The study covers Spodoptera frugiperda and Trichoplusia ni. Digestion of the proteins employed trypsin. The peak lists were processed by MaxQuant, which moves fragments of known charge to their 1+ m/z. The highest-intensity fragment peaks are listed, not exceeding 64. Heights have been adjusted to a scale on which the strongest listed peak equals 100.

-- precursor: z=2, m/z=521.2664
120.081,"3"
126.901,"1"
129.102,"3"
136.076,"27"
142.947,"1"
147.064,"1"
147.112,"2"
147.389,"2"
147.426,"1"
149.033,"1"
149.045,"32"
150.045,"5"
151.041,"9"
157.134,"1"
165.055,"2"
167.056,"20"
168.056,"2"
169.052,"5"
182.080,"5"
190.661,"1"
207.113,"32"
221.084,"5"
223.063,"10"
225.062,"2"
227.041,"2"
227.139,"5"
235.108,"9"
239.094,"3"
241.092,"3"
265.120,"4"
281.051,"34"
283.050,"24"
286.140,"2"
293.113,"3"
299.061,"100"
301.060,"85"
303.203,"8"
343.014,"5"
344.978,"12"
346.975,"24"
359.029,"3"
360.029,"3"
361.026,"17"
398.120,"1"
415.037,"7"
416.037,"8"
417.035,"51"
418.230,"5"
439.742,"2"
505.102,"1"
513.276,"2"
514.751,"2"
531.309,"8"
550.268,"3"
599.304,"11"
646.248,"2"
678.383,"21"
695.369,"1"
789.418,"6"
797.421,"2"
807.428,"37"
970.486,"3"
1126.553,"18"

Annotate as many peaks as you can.
Imm-F 120.081
y1-H2O 129.102
Imm-Y 136.076
y1 147.112
a2 207.113
b2 235.108
int(LDG) 286.140
y3 303.203
y4 418.230
y5 531.309
y6 678.383
y7-H2O 789.418
y7 807.428
y8 970.486

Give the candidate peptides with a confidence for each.
AYEFLDGVK - secure

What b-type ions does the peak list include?
b2.

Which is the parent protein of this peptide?
Gastrula zinc finger protein XlCGF26.1 (LOC118279960, A0A9R0DIV6, Spodoptera frugiperda), residues 66 to 74 (not unique: other genes encoding it, 3).